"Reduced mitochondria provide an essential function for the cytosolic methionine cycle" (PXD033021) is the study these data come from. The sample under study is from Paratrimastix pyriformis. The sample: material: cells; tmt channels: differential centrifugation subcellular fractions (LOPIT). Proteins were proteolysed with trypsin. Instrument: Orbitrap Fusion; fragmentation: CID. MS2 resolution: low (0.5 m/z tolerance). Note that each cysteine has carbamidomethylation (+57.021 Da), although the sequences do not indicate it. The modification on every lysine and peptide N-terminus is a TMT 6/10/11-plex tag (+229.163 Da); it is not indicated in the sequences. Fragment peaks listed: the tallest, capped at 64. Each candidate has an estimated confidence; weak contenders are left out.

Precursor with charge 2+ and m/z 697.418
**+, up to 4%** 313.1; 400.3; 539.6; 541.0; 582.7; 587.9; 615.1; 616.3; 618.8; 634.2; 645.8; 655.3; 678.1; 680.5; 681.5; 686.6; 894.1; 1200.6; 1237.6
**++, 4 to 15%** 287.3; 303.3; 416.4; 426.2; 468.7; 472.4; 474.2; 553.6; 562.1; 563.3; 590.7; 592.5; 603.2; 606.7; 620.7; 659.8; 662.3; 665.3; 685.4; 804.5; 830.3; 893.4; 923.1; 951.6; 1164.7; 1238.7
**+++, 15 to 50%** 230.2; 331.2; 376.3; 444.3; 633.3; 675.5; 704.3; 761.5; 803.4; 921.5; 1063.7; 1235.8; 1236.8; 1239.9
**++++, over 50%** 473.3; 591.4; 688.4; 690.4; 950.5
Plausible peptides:
#1 TLFVACPK, 0.99
Modified residues: only the fixed ones; Calculated mass: 1392.8205 Da; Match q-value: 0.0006; Protein: ABC3 transporter permease C-terminal domain-containing protein (PAPYR_3178, A0ABQ8UQ25); Position in protein: 944-951; Protein's organism: Paratrimastix pyriformis; Precursor neutral mass: 1392.821 Da; Order not fixed by the main ion series: none
Peak labels: {"y(1)": 376.3, "y(2)": 473.3, "y(3)": 633.3, "y(4)": 704.3, "y(5)": 803.4, "y(6)": 950.5, "y(7)": 1063.7, "b(1)": 331.2, "b(2)": 444.3, "b(3)": 591.4, "b(4)": 690.4, "b(5)": 761.5, "b(6)": 921.5, "y(3)-NH3": 616.3, "b(2)-H2O": 426.2, "a(1)": 303.3, "a(2)": 416.4, "a(3)": 563.3, "a(6)": 893.4, "precursor-H2O 2+": 688.4, "y(2) 13C": 474.2, "b(3) 13C": 592.5, "y(3) 13C": 634.2, "y(5) 13C": 804.5, "y(6) 13C": 951.6}